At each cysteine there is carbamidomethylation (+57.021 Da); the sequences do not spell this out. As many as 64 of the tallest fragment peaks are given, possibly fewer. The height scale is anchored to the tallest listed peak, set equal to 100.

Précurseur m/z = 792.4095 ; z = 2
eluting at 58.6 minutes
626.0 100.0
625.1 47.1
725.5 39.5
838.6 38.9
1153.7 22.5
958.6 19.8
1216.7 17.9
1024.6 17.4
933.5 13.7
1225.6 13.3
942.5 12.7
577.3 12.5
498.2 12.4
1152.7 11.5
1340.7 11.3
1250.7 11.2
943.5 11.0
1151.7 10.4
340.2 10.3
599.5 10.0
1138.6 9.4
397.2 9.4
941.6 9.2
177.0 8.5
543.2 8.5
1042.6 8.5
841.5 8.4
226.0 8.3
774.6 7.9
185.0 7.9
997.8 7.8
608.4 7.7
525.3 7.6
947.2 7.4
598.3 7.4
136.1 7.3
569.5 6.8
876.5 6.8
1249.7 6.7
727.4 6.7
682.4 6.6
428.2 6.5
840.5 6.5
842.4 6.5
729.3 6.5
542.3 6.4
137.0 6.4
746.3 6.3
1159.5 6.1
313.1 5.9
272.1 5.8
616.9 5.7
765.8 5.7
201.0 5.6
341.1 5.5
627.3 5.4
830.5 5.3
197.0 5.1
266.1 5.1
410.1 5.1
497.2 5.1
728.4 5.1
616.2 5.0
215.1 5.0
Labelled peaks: 397.2 = y3 +LEK(+8.01) | 498.2 = y4 +T | 725.5 = y7 +VGA | 838.6 = y8 +I | 1024.6 = y9 +W | 1138.6 = y10 +N | 1225.6 = y11 +S | 1340.7 = y12 +D | 746.3 = b7 | 958.6 = b9 +IV | 266.1 = y2-H2O | 608.4 = y6-H2O | 226.0 = b3-H2O | 428.2 = b5-H2O | 542.3 = b6-H2O | 543.2 = b6-NH3 | 729.3 = b7-NH3 | 841.5 = b8-H2O | 1159.5 = a12
ID: GSVDSNWIVGATLEK(+8.01)
How sure: confident
Runners-up: none found
Elemental formula: C63[13C]6H110N16[15N]2O24
Monoisotopic mass: 1582.8082 Da
Error: -2.4 ppm
Share of listed intensity explained: 33%
Cleavages seen: 9 of 14
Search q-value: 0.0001
From protein: Mitochondrial import receptor subunit TOM40 homolog (TOMM40, O96008)
Residues: 316-330

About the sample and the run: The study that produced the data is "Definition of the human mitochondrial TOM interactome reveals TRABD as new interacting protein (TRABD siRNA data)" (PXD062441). Taxonomy: Homo sapiens. The enzyme used for digestion was trypsin. The instrument was Orbitrap Ascend, and the fragmentation method was HCD. Fragments were measured at unit resolution, so match them within 0.5 m/z.